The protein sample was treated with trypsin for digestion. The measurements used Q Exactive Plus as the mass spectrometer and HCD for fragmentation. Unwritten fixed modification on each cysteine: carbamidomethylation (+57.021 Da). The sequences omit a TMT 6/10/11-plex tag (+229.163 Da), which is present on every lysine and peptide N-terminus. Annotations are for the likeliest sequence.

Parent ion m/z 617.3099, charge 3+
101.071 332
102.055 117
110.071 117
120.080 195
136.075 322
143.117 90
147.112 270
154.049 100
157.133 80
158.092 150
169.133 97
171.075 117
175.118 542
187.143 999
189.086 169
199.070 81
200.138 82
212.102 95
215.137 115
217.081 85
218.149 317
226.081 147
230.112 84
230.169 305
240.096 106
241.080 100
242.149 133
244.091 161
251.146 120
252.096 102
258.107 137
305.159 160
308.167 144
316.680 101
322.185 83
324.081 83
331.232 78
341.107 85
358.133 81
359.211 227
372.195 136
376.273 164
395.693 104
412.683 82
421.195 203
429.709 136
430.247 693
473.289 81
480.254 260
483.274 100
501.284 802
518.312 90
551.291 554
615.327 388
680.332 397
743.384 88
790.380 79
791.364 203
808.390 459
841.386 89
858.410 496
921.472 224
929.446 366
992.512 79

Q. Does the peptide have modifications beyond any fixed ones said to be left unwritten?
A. No modifications to list.

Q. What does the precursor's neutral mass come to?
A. 1848.908 Da, the result of (m/z minus 1.00728) times 3.

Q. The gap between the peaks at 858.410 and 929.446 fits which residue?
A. The two peaks differ by 71.036; this matches alanine (A), residue mass 71.037.

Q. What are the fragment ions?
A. y1 (175.118), y2 (322.185), y4 (480.254), y5 (551.291), y6 (680.332), y7 (808.390), y8 (921.472), y9 (992.512), b1 (359.211), b2 (430.247), b3 (501.284), b4 (615.327), b5 (743.384), b6 (858.410), b7 (929.446), y1-NH3 (158.092), y2-NH3 (305.159), y7-H2O (790.380), y7-NH3 (791.364), y7-H2O^2 (395.693), b3-H2O (483.274), b6-NH3 (841.386), a3 (473.289), AGT-H2O internal (212.102), AGT internal (230.112), QE-H2O internal (240.096), LQ internal (242.149), QD internal (244.091), QE internal (258.107), NQD internal (358.133), imm(Q) (101.071), imm(E) (102.055), imm(F) (120.080), cleaved tag (230.169)

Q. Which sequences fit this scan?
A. EAANQDALQEAGTFR
How sure: 0.99

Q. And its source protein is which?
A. E3 ubiquitin-protein ligase RNF213 (Rnf213, E9Q555), residues 3553 to 3567.